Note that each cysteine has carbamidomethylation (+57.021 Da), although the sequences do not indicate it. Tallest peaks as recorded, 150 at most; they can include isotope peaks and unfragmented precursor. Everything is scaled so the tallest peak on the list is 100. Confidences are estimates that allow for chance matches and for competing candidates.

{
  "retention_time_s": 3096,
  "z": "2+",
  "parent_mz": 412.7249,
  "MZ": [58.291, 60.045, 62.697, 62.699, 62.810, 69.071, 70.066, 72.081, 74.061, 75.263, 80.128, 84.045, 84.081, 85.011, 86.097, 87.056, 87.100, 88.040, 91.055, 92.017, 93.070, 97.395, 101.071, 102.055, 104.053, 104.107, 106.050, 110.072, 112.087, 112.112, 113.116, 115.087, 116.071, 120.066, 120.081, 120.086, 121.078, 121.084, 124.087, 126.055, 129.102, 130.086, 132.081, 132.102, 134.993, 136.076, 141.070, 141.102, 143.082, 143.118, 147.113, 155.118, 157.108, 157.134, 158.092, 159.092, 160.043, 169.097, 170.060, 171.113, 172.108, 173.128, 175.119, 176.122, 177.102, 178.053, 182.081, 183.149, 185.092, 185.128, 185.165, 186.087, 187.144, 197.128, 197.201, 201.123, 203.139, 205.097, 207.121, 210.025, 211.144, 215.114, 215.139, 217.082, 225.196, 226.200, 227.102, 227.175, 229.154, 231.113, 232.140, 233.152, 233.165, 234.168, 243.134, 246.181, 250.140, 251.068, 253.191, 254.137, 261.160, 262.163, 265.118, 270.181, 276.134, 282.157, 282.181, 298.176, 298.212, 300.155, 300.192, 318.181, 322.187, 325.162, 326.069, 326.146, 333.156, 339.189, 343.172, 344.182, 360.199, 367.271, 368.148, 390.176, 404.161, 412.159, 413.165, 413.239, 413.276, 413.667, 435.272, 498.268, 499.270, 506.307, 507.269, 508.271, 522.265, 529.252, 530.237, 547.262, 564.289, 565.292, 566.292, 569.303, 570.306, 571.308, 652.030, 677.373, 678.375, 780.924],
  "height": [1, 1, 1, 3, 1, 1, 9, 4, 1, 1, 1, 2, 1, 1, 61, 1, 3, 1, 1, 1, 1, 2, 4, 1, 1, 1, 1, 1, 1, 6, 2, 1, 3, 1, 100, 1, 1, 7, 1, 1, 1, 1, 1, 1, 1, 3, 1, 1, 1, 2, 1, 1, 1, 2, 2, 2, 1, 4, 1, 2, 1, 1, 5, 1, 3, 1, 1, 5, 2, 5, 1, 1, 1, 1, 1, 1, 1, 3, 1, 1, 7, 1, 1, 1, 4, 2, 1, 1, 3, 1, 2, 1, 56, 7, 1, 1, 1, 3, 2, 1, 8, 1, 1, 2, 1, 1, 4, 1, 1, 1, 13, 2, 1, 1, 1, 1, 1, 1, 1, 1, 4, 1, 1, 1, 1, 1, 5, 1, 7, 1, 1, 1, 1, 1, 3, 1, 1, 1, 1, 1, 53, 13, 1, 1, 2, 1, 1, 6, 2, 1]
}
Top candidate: FLGFQGR
ID confidence: secure
PTMs: none; Theoretical neutral mass: 823.4341 Da; Intensity explained: 70%; Bonds covered: 6 of 6; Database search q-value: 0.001; Protein match: Vacuolar protein sorting-associated protein TDA6 (PLOB_00001177, A0ABN8Q270); Location: 297-303; Measured neutral mass: 823.435 Da
Fragment assignments: 175.119 is y1 +R; 232.140 is y2 +G; 360.199 is y3 +Q; 507.269 is y4 +F; 254.137 is y4^2; 564.289 is y5 +G; 677.373 is y6 +L; 339.189 is y6^2; 261.160 is b2 +FL; 318.181 is b3 +G; 157.108 is y1-H2O; 158.092 is y1-NH3; 215.114 is y2-NH3; 343.172 is y3-NH3; 547.262 is y5-NH3; 233.165 is a2; 143.118 is int LG-CO; 171.113 is int LG; 177.102 is int GF-CO; 186.087 is int QG; 205.097 is int GF; 276.134 is int FQ; 333.156 is int GFQ; 390.176 is int GFQG; 84.045 is imm(Q-NH3); 86.097 is imm(L/I); 101.071 is imm(Q); 112.087 is imm(R-NH3); 120.081 is imm(F); 87.100 is imm(L/I) 13C; 121.084 is imm(F) 13C; 176.122 is y1 13C; 234.168 is a2 13C; 262.163 is b2 13C; 508.271 is y4 13C; 565.292 is y5 13C; 566.292 is y5 13C2; 678.375 is y6 13C

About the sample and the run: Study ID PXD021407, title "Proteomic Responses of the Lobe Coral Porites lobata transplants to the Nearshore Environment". organism=Porites lobata. Sample details: material: coral fragment; extract: host S9 post-mitochondrial protein fraction, tryptic digest. Digested with trypsin. Mass spectrometer: Q Exactive. Fragmentation method: HCD.